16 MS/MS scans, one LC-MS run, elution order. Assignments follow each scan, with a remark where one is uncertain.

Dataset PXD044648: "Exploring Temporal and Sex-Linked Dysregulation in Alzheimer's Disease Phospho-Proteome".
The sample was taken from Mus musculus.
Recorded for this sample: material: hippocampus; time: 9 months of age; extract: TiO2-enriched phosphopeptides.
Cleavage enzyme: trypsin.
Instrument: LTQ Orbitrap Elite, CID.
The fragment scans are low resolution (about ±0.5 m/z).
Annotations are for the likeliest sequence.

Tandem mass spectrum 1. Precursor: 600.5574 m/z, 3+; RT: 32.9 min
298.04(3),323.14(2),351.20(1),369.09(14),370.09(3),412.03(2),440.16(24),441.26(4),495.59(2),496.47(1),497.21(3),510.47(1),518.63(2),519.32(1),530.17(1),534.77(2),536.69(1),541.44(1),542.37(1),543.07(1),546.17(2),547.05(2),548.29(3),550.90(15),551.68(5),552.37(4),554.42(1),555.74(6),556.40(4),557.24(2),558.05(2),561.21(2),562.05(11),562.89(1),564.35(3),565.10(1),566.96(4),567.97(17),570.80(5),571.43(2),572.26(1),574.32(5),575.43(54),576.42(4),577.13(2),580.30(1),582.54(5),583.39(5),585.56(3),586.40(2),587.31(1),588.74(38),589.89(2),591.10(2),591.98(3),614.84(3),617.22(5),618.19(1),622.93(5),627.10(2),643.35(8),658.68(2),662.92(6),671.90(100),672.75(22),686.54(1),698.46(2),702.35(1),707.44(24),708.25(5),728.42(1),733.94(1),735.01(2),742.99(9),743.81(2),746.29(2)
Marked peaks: 369.09: b4-H2O; 370.09: b4-H2O iso1; 440.16: b5-H2O or y8-H3PO4 2+; 497.21: b6-H2O; 567.97: prec-H3PO4 3+; 614.84: y10 2+; 617.22: y5; 618.19: y5 iso1; 643.35: y11 2+; 671.90: y12 2+; 707.44: y13 2+; 742.99: y14 2+
What it could be:
* EGEAAGGDHETESTS[Phospho]DK: likely
* EGEAAGGDHETEST[Phospho]SDK: unlikely
* EGEAAGGDHETES[Phospho]TSDK: unlikely
Same sequence; the site is what is uncertain.

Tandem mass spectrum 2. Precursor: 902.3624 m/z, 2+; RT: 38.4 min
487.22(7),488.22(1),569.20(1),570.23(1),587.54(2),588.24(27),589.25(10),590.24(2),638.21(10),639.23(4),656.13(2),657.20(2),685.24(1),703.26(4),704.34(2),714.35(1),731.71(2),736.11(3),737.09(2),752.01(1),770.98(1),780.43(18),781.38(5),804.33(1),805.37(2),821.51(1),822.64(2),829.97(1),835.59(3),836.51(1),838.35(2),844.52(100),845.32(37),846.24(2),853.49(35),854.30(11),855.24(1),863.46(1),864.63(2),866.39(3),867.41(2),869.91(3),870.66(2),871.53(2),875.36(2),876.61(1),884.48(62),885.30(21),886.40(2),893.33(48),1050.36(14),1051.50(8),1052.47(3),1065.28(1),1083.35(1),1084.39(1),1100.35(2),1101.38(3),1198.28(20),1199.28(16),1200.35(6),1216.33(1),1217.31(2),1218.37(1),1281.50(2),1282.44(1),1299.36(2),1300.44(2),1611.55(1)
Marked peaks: 487.22: y4; 488.22: y4 iso1; 588.24: y5; 589.25: y5 iso1; 656.13: b6-H3PO4; 703.26: y6; 704.34: y6 iso1; 736.11: b6-H2O; 780.43: y13 2+; 853.49: prec-H3PO4 2+; 866.39: y7; 867.41: y7 iso1; 893.33: prec-H2O 2+; 1050.36: y9; 1051.50: y9 iso1; 1101.38: b9; 1198.28: b10-H2O
What it could be:
* EDGRES[Phospho]PSYDTPSQR: probable

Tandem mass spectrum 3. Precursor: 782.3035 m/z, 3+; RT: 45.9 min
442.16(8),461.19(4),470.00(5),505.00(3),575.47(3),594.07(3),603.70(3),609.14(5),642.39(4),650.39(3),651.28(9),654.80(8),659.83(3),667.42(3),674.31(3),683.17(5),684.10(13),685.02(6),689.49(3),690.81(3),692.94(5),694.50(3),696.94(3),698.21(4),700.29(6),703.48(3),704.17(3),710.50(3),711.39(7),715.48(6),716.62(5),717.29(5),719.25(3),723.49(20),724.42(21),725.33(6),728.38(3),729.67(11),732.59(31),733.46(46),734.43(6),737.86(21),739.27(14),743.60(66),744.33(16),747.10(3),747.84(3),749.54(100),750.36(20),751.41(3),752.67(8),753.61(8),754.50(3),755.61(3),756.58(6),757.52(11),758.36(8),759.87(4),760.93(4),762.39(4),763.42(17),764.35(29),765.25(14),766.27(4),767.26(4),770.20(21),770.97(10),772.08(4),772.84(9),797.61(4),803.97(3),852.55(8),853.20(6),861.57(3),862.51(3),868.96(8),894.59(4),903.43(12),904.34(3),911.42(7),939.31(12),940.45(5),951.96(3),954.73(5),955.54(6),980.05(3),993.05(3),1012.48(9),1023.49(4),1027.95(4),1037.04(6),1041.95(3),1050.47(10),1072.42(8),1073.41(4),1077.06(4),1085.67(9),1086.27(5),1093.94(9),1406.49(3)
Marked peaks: 442.16: y4; 609.14: y5; 654.80: b12-H3PO4 2+; 723.49: y6; 749.54: prec-H3PO4 3+; 852.55: y7; 868.96: b15 2+; 903.43: b16-H3PO4 2+; 939.31: y8; 940.45: y8 iso1; 951.96: b17-H3PO4 2+; 1023.49: b9; 1037.04: b19-H3PO4 2+; 1406.49: b12
What it could be:
* RASYDSVEDS[Phospho]SESENS[Phospho]PVAR: possible
* RAS[Phospho]YDSVEDSSESENS[Phospho]PVAR: unlikely
* RASYDSVEDSS[Phospho]ESENS[Phospho]PVAR: unlikely
* RASYDS[Phospho]VEDSSESENS[Phospho]PVAR: unlikely
Same sequence; the site is what is uncertain.

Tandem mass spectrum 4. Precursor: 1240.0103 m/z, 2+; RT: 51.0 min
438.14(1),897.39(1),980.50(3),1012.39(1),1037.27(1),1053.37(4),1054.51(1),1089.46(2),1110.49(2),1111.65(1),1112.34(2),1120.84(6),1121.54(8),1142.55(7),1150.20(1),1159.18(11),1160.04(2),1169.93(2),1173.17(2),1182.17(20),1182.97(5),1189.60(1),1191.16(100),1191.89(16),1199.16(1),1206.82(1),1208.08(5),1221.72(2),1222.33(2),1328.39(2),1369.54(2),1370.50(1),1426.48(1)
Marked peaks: 897.39: b10-H3PO4; 980.50: y19 2+; 1012.39: b11-H3PO4; 1053.37: y9; 1054.51: y9 iso1; 1120.84: y22 2+; 1191.16: prec-H3PO4 2+; 1328.39: b15-H3PO4; 1369.54: y13; 1370.50: y13 iso1; 1426.48: b15
What it could be:
* AS[Phospho]PALGSGHHDGSGDSLEM[Oxidation]SSLDR: probable

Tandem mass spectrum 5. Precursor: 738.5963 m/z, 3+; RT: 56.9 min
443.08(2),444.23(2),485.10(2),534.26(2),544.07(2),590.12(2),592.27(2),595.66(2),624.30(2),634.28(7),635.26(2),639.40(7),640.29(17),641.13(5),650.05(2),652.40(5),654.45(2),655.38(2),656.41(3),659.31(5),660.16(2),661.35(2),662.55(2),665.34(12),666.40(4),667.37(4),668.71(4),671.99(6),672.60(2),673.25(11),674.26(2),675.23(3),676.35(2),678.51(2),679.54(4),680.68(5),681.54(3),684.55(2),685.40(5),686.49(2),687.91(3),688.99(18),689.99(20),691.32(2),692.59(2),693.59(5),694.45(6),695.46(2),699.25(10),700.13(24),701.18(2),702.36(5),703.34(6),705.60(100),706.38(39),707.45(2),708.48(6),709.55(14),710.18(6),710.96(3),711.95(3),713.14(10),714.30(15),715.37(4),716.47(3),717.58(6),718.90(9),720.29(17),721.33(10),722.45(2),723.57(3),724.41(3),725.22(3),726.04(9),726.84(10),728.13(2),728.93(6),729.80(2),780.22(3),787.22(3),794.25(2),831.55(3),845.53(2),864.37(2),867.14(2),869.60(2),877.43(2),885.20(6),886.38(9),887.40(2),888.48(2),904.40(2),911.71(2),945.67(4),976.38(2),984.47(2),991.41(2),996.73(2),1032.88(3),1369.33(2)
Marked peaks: 443.08: y3; 634.28: y6-H3PO4; 635.26: y6-H3PO4 iso1; 665.34: y11 2+; 675.23: y5; 705.60: prec-H3PO4 3+; 714.30: y6-H2O; 715.37: y6-H2O iso1; 885.20: b7; 886.38: b15 2+
What it could be:
* ESES[Phospho]DQEPEEEIGMTS[Phospho]EK: unlikely
* ES[Phospho]ESDQEPEEEIGMTS[Phospho]EK: unlikely
* ESES[Phospho]DQEPEEEIGMT[Phospho]SEK: unlikely
* ES[Phospho]ESDQEPEEEIGMT[Phospho]SEK: unlikely
Same sequence; the site is what is uncertain.

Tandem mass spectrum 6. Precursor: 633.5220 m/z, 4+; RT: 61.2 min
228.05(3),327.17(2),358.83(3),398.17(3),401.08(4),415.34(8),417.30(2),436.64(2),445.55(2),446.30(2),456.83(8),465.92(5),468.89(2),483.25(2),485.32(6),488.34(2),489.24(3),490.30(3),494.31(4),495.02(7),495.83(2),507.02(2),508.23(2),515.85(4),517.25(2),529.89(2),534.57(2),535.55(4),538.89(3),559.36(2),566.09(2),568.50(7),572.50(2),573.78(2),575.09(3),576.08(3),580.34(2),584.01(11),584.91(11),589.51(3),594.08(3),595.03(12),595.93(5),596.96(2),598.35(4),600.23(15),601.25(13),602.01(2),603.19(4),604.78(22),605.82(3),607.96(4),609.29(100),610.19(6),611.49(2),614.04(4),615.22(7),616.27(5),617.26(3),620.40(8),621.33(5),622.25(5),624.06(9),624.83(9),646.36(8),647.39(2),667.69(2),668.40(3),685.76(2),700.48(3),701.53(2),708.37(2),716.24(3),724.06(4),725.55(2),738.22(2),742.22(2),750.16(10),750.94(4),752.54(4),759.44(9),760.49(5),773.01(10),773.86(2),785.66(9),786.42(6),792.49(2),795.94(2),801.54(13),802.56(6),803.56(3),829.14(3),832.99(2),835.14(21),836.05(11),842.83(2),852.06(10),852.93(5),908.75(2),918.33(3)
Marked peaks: 489.24: b5-H3PO4; 600.23: b12 2+ or y17-H2O 3+; 609.29: prec-H3PO4 4+; 615.22: y5; 716.24: b6; 773.01: y14 2+; 801.54: y15 2+; 852.06: y16 2+; 918.33: y8
What it could be:
* KHS[Phospho]PGEITGPGGHFMTSDSS[Phospho]LTK: unlikely
* KHS[Phospho]PGEITGPGGHFMTSDS[Phospho]SLTK: unlikely
* KHS[Phospho]PGEITGPGGHFMTSDSSLT[Phospho]K: unlikely
* KHS[Phospho]PGEITGPGGHFMTS[Phospho]DSSLTK: unlikely
Same sequence; the site is what is uncertain.

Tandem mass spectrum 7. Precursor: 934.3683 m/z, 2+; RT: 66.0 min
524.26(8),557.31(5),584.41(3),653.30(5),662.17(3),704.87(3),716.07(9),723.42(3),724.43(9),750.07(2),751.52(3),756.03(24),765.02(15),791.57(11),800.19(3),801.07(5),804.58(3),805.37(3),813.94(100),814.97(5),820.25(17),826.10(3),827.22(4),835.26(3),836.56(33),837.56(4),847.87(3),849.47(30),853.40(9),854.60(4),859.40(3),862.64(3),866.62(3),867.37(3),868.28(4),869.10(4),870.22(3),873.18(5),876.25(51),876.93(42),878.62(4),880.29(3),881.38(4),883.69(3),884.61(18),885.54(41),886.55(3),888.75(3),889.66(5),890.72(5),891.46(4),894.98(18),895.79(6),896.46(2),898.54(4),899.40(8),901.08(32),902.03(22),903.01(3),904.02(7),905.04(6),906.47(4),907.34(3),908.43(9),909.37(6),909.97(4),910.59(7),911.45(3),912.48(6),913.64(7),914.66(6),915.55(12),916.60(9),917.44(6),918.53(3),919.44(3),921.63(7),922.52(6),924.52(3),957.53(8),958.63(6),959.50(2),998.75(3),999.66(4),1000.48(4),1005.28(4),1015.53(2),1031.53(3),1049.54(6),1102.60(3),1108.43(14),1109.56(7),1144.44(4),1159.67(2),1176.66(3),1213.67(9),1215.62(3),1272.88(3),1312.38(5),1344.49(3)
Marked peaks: 524.26: y3; 653.30: y4; 662.17: b7-H3PO4; 724.43: y5; 765.02: y13-H3PO4 2+; 813.94: y13 2+; 849.47: y14 2+; 853.40: y6; 854.60: y6 iso1; 885.54: prec-H3PO4 2+; 924.52: y7; 1108.43: y9; 1109.56: y9 iso1; 1144.44: b11
What it could be:
* VAAPSS[Phospho]S[Phospho]PSAEAEYWR: possible
* VAAPS[Phospho]SS[Phospho]PSAEAEYWR: possible
* VAAPS[Phospho]S[Phospho]SPSAEAEYWR: unlikely
Same sequence; the site is what is uncertain.

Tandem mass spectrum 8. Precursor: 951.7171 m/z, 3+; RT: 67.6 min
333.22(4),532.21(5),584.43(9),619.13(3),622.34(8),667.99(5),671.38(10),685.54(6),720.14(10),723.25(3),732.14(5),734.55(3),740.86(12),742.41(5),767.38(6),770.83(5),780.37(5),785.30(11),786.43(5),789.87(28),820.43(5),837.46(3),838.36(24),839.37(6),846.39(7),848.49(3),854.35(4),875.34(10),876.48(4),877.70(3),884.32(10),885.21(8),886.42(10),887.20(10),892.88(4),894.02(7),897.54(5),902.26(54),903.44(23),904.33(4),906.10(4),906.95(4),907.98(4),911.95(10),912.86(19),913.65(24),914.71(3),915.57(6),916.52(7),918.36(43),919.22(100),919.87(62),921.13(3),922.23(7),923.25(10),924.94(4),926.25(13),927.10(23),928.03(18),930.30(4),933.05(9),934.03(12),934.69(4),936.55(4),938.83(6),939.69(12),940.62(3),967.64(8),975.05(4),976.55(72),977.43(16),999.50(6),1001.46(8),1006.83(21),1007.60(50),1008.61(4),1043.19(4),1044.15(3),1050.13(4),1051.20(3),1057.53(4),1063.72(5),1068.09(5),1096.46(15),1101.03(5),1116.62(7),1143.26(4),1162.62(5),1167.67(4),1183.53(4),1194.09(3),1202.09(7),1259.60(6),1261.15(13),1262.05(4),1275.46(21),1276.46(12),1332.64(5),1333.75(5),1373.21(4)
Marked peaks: 333.22: y3; 584.43: y10 2+; 671.38: y6; 740.86: y13-H3PO4 2+; 789.87: y13 2+; 838.36: y7; 839.37: y7 iso1; 846.39: y14 2+; 884.32: b9-H2O; 902.26: b9; 903.44: b9 iso1; 919.22: prec-H3PO4 3+; 934.03: b17-H2O 2+; 976.55: y16 2+; 1261.15: b22 2+; 1275.46: b12; 1276.46: b12 iso1
What it could be:
* GPPEGSETM[Oxidation]PYIDES[Phospho]PTMS[Phospho]PQLSAR: confident

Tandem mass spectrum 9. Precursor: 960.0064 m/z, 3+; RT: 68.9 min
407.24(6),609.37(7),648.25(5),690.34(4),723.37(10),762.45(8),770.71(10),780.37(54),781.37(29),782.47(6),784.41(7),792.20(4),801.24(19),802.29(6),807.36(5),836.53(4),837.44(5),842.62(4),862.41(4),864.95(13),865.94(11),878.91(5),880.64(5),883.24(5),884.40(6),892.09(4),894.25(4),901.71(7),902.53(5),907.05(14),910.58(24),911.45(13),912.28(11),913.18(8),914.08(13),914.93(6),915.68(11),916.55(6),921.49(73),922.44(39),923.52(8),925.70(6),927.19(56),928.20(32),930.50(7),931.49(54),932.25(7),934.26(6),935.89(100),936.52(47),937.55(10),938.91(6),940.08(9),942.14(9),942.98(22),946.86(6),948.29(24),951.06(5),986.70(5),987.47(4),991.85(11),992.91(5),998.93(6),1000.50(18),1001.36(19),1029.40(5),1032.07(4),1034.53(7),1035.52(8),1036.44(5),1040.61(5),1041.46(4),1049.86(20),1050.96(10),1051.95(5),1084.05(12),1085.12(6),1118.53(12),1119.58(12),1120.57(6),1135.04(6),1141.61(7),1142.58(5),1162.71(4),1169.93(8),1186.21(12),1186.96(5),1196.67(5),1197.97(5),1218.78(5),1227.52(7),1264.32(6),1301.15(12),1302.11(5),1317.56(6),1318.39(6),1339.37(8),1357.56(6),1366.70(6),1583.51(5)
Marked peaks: 407.24: y3; 609.37: y5; 648.25: y12 2+; 723.37: y6; 762.45: y7-H2O; 770.71: y14 2+; 780.37: y7; 781.37: y7 iso1; 862.41: y8-NH3; 914.08: b15 2+; 927.19: prec-H3PO4 3+; 936.52: y9; 937.55: y9 iso1; 998.93: y19-H3PO4 2+; 1000.50: b17 2+; 1029.40: b19-H3PO4 2+; 1049.86: b18 2+; 1186.21: b21 2+; 1301.15: b23-H2O 2+; 1317.56: b24-H3PO4 2+; 1339.37: b11; 1583.51: b13
What it could be:
* NEEDS[Phospho]EGSS[Phospho]DEDEDEDGVGNTTFLK: likely
* NEEDS[Phospho]EGS[Phospho]SDEDEDEDGVGNTTFLK: unlikely
Same sequence; the site is what is uncertain.

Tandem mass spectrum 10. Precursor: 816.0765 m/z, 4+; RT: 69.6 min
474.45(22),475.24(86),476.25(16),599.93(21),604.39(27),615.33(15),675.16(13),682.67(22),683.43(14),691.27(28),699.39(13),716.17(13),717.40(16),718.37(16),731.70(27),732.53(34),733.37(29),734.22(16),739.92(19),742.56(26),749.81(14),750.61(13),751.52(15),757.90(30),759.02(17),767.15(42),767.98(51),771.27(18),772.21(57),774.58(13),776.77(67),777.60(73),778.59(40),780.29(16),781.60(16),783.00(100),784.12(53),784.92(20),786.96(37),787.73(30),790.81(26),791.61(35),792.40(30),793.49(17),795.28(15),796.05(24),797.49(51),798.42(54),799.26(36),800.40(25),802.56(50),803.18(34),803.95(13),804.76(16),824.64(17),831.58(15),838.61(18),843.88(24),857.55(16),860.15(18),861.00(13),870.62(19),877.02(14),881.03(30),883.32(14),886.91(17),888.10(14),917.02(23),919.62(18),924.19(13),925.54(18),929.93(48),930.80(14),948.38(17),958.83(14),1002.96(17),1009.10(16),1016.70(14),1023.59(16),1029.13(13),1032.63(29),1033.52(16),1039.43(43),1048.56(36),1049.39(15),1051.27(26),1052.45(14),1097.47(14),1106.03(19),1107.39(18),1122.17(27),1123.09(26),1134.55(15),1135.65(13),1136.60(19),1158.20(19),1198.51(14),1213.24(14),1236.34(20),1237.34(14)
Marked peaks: 475.24: y4; 476.25: y4 iso1; 604.39: y5; 615.33: b6; 777.60: y13 2+; 790.81: b14 2+; 791.61: prec-H3PO4 4+; 919.62: b16 2+; 948.38: y8; 1032.63: y17 2+; 1039.43: b18-H2O 2+; 1048.56: b18 2+; 1106.03: y18 2+; 1122.17: b19 2+; 1198.51: b11
What it could be:
* EGTQQASEGYFS[Phospho]QSQEEEFAQSEEPC[Carbamidomethyl]AK: possible
* EGTQQASEGYFSQS[Phospho]QEEEFAQSEEPC[Carbamidomethyl]AK: unlikely
* EGTQQASEGY[Phospho]FSQSQEEEFAQSEEPC[Carbamidomethyl]AK: unlikely
* EGTQQAS[Phospho]EGYFSQSQEEEFAQSEEPC[Carbamidomethyl]AK: unlikely
Same sequence; the site is what is uncertain.

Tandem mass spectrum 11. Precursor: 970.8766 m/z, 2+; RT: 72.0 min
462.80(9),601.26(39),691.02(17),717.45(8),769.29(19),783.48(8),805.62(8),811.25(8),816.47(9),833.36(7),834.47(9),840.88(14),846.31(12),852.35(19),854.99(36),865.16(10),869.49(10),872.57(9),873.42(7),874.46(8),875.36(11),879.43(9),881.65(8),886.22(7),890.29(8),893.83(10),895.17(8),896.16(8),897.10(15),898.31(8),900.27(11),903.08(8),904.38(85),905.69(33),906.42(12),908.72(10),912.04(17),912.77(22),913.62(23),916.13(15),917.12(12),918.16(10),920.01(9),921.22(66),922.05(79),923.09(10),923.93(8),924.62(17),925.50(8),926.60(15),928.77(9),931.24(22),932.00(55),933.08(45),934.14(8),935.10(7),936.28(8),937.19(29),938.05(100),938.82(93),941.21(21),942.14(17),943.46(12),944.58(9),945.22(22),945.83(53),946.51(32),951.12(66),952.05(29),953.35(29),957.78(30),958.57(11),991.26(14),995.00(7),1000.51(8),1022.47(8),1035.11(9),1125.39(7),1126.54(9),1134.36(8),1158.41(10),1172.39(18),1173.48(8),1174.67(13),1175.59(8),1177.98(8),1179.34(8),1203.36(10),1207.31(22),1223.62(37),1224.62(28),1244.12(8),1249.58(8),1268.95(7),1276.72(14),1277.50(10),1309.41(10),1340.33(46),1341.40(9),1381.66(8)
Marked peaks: 601.26: b5; 769.29: b7; 852.35: b8-H3PO4; 922.05: prec-H3PO4 2+; 991.26: y8; 1134.36: b10; 1172.39: y9; 1173.48: y9 iso1; 1340.33: y11; 1341.40: y11 iso1; 1381.66: b12-NH3
What it could be:
* ILDQMPAT[Phospho]PSS[Phospho]PM[Oxidation]YVD: likely
* ILDQMPAT[Phospho]PS[Phospho]SPM[Oxidation]YVD: unlikely
Same sequence; the site is what is uncertain.

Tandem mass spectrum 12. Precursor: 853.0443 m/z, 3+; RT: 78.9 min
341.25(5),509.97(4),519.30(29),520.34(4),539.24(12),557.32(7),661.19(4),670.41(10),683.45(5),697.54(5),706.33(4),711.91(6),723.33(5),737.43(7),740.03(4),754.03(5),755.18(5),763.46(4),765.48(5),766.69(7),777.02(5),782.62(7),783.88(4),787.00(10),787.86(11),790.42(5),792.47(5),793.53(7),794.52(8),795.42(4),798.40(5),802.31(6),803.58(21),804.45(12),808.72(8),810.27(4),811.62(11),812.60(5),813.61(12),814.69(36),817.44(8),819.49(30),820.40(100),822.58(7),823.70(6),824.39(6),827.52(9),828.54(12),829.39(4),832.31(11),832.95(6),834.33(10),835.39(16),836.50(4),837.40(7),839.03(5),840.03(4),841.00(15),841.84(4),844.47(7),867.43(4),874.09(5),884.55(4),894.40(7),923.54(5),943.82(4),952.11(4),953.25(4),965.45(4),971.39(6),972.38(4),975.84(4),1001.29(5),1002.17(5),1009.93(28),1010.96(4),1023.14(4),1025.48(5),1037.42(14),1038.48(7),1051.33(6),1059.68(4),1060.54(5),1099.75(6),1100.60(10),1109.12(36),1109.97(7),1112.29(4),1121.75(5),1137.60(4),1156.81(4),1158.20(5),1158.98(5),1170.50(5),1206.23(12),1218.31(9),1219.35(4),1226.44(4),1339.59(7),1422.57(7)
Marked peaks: 341.25: b3; 519.30: y9 2+; 539.24: b5; 557.32: y5; 670.41: b12 2+; 723.33: y12 2+; 765.48: b7; 820.40: prec-H3PO4 3+; 832.31: y14 2+; 894.40: b8; 1009.93: y17 2+; 1025.48: b9; 1037.42: y9; 1038.48: y9 iso1; 1109.12: y19 2+; 1206.23: b21 2+; 1218.31: y10; 1219.35: y10 iso1; 1226.44: b11; 1339.59: b12; 1422.57: b13-H3PO4
What it could be:
* LQVPTPEEMSNLT[Phospho]PESS[Phospho]PELAK: probable
* LQVPTPEEMSNLT[Phospho]PES[Phospho]SPELAK: unlikely
Same sequence; the site is what is uncertain.

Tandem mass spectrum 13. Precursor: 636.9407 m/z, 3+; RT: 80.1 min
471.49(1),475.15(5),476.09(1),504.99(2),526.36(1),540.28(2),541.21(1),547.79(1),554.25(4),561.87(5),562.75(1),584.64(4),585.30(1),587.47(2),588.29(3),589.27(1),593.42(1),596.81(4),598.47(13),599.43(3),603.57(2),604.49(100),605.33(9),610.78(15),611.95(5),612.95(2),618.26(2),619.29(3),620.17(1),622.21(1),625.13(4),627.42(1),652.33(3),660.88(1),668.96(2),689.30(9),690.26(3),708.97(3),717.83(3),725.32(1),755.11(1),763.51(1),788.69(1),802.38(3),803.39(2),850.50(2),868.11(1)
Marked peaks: 554.25: y7 2+; 588.29: b6; 589.27: b6 iso1; 610.78: y8 2+; 689.30: b7; 690.26: b7 iso1; 802.38: b8
What it could be:
* M[Oxidation]LGAAQTIC[Carbamidomethyl]Y[Phospho]EDRER: likely

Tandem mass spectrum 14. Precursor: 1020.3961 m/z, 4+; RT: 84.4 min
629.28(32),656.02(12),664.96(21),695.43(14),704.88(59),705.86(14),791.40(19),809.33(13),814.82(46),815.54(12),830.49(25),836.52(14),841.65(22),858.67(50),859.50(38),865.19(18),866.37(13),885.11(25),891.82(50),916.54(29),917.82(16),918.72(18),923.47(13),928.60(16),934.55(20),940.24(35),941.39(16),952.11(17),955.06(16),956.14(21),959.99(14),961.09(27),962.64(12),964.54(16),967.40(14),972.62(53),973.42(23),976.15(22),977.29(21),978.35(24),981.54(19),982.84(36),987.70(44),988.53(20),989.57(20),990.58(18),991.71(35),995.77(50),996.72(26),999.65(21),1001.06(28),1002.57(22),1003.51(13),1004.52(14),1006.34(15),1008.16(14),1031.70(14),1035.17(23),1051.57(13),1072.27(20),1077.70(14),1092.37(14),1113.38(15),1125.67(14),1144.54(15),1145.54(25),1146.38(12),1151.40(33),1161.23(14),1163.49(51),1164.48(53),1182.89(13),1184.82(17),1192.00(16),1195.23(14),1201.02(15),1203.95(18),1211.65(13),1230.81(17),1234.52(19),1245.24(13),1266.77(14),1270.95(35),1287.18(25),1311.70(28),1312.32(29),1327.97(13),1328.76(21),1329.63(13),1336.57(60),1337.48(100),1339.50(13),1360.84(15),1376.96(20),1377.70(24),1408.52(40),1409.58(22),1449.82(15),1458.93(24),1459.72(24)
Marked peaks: 629.28: b6; 978.35: b9; 1031.70: b21 2+; 1051.57: y9; 1092.37: b11; 1163.49: b12
What it could be:
* DAEEALDSFGGAPLDNSADDADADGPGDS[Phospho]GDGEDELEMTK: possible
* DAEEALDSFGGAPLDNS[Phospho]ADDADADGPGDSGDGEDELEMTK: unlikely
Same sequence; the site is what is uncertain.

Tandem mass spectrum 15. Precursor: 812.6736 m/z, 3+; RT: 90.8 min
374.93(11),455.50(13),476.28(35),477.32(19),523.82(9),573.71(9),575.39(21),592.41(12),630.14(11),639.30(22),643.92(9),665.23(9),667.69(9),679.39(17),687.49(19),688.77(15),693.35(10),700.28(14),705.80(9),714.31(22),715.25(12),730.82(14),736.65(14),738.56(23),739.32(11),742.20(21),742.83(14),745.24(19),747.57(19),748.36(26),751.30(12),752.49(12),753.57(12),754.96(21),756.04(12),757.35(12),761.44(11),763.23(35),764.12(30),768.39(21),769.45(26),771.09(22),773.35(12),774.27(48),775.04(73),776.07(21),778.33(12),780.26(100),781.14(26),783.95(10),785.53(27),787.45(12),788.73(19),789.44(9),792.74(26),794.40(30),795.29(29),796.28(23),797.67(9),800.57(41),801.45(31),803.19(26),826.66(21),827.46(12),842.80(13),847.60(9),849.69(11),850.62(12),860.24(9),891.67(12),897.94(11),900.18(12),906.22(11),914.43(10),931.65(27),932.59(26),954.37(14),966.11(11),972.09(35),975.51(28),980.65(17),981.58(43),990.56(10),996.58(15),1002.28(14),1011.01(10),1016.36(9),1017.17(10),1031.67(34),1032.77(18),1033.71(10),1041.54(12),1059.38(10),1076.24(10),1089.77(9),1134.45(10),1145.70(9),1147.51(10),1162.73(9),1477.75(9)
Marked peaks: 476.28: y4; 575.39: b6; 780.26: prec-H3PO4 3+; 785.53: b8 or b14-H2O 2+; 794.40: b14 2+; 826.66: y13 2+; 842.80: b15 2+; 849.69: y7; 850.62: b16-H3PO4 2+; 914.43: b9-H2O; 931.65: y15 2+; 972.09: b17-H2O 2+; 1016.36: y8; 1145.70: y9 or b20 2+
What it could be:
* [Acetyl]-ASGDDSPIFEDDES[Phospho]PLYSLEK: confident

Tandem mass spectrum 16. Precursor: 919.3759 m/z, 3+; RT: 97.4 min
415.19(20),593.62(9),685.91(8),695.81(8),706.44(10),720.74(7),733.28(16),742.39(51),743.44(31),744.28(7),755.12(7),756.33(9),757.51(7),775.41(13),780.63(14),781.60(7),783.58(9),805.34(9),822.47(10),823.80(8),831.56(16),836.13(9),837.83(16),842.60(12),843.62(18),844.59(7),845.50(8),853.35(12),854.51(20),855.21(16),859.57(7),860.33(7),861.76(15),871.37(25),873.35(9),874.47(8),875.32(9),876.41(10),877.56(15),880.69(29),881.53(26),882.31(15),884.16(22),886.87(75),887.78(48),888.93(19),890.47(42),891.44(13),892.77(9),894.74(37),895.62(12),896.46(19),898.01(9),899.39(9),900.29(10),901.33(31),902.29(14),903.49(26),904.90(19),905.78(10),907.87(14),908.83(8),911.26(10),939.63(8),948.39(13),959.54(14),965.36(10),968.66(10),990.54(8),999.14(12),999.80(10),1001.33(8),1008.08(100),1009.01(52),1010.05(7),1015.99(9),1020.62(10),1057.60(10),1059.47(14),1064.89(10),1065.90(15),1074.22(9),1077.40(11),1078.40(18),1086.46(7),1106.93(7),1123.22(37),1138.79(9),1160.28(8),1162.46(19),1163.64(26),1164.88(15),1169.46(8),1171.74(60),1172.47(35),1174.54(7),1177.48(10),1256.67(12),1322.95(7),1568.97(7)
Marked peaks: 415.19: b3; 742.39: b6; 743.44: b6 iso1; 756.33: y6; 831.56: b14-H2O 2+; 884.16: b15 2+; 886.87: prec-H3PO4 3+; 990.54: y8; 1001.33: b17 2+; 1008.08: y17 2+; 1057.60: y18 2+; 1059.47: y9-H2O; 1074.22: y19-H3PO4 2+; 1077.40: y9; 1123.22: y19 2+; 1171.74: y20 2+; 1172.47: y10-H2O; 1256.67: b22-H3PO4 2+
What it could be:
* DLWPMVS[Phospho]PEDTQSLSFSEES[Phospho]PSK: likely
* DLWPMVS[Phospho]PEDTQSLSFSEESPS[Phospho]K: unlikely
* DLWPMVSPEDTQS[Phospho]LSFSEES[Phospho]PSK: unlikely
Same sequence; the site is what is uncertain.